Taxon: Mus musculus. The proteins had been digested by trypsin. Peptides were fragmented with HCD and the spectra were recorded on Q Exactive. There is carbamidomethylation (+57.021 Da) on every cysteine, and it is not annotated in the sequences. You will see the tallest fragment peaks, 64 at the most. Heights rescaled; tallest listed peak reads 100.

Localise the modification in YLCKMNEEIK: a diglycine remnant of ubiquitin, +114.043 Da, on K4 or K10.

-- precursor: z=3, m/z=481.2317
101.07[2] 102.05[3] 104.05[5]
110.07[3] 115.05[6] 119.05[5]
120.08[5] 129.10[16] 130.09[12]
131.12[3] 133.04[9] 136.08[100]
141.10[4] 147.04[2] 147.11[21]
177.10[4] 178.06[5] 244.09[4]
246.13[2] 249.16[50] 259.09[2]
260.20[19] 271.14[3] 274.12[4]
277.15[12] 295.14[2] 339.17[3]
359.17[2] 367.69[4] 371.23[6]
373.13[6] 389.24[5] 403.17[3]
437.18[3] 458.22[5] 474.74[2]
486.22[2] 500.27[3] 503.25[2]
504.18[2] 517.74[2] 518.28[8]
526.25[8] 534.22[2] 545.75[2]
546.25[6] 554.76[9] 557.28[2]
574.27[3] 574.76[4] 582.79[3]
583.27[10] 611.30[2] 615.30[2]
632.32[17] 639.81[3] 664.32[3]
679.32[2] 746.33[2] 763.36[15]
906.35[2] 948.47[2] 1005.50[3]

Position of the modification: K4. Written out: YLCK[+114.0429]MNEEIK. Take y1 at 147.11, y2 at 260.20 and y6 at 763.36: this evidence fits K4 and not K10.

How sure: very strong
Identified fragments:
mz,ion
136.08,imm Y
249.16,a2
147.11,y1
260.20,y2
632.32,y5
129.10,y1-H2O
763.36,y6
130.09,y1-NH3
277.15,b2
583.27,y8 2+
133.04,imm C(cam)
518.28,y4
371.23,y3-H2O
373.13,int(NEE)
389.24,y3
104.05,imm M
244.09,int(NE)
574.76,y8-NH3 2+
274.12,int(LC)
403.17,int(CK[+114.0429])
500.27,y4-H2O
102.05,imm E
639.81,y9 2+
437.18,b3
574.27,y8-H2O 2+
1005.50,y7
534.22,int(CK[+114.0429]M)
615.30,y5-NH3
503.25,y7 2+
504.18,int(MNEE)
679.32,b4
259.09,int(EE)
246.13,int(LC-CO)
486.22,int(NEEI)